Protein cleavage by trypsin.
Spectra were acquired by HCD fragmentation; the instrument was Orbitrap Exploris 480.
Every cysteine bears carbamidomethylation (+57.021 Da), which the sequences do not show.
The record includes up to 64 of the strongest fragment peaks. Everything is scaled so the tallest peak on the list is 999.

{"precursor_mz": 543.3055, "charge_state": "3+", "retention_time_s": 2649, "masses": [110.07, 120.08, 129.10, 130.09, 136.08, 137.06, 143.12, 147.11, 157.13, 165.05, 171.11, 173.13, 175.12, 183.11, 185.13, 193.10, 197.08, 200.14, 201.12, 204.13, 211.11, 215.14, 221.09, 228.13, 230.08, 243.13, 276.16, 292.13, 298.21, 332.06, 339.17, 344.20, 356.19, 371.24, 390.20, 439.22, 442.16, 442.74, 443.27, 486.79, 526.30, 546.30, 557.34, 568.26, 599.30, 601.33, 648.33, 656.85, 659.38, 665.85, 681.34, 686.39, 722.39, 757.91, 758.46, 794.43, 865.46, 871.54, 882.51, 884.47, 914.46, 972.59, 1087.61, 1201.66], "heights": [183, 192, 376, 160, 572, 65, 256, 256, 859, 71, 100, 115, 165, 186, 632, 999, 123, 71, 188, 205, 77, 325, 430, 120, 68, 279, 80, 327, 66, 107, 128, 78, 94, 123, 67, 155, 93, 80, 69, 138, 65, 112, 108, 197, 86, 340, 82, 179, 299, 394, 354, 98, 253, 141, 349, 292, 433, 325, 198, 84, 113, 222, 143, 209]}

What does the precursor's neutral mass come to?
M = (m/z − 1.00728) × 3 = 1626.895 Da.

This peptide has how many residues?
It contains 15 residues.

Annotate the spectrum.
- 129.10: y1-H2O
- 130.09: y1-NH3
- 147.11: y1
- 157.13: a2
- 185.13: b2
- 204.13: y2
- 298.21: b3
- 390.20: y4
- 486.79: y9 2+
- 546.30: y5
- 601.33: y11 2+
- 656.85: y12-H2O 2+
- 659.38: y6
- 665.85: y12 2+
- 722.39: y13 2+
- 757.91: y14 2+
- 758.46: y7
- 871.54: y8
- 972.59: y9
- 1087.61: y10
- 1201.66: y11

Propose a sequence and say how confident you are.
1. LALENDTLVIRGEGK | firm, 99%